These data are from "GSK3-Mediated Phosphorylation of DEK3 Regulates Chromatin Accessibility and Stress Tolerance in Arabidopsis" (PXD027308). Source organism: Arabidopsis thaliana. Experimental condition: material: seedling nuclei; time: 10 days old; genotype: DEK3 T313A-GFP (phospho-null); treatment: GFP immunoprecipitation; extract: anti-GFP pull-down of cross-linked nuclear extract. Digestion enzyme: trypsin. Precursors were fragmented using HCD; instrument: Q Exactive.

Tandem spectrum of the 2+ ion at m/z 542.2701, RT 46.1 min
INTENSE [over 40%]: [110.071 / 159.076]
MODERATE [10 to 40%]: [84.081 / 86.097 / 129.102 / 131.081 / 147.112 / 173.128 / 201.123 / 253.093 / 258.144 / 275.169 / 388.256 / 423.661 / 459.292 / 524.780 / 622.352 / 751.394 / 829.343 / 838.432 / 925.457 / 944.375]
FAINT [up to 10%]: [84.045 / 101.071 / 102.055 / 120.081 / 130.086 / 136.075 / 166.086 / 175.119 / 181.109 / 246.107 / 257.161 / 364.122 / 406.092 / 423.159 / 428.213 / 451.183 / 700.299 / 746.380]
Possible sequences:
1. TGSSQ(deam)YAIQK (confident)
Modified residues: deamidation on Q5
Chemical formula: C46H74N12O18
Theoretical neutral mass: 1082.5244 Da
Error: +1.1 ppm
Intensity explained: 52%
Backbone bonds with an ion: 8 of 9
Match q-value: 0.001
Neutral mass: 1082.526 Da
Residues whose order the peaks leave open: T1-G2
Explained peaks: 159.08 is b2, 129.10 is y1-H2O, 86.10 is immonium L/I, 147.11 is y1, 622.35 is y5, 275.17 is y2, 84.08 is immonium K-NH3, 258.14 is y2-NH3, 131.08 is a2, 838.43 is y7, 925.46 is y8, 751.39 is y6, 459.29 is y4, 388.26 is y3, 136.08 is immonium Y, 130.09 is y1-NH3, 84.05 is immonium Q-NH3, 101.07 is immonium Q, 257.16 is y2-H2O, 246.11 is b3, 451.18 is int SQ(deam)YA